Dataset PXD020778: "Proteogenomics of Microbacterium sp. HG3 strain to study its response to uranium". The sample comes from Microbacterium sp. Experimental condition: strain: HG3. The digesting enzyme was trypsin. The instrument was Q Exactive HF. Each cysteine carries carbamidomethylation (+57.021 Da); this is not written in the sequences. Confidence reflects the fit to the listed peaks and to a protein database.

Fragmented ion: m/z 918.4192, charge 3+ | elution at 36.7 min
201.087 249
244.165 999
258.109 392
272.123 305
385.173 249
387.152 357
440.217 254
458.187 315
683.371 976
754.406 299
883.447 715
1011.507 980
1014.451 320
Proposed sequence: ADAEAPSAETAPAEASDSAGAEAPAEAAPK
Chance of being right: 90%
Lower-ranked matches: none
Modified residues: none
Chemical formula: C113H177N31O49
Calculated monoisotopic mass: 2752.2311 Da
Bond coverage: 9 of 29
Neutral mass: 2752.236 Da
Ions assigned: 201.09 -> int. AE, 244.17 -> y2, 258.11 -> b3, 272.12 -> int. AEA, 385.17 -> int. EAPS, 387.15 -> b4, 458.19 -> b5, 683.37 -> y7, 754.41 -> y8, 883.45 -> y9, 1011.51 -> y11, 1014.45 -> b11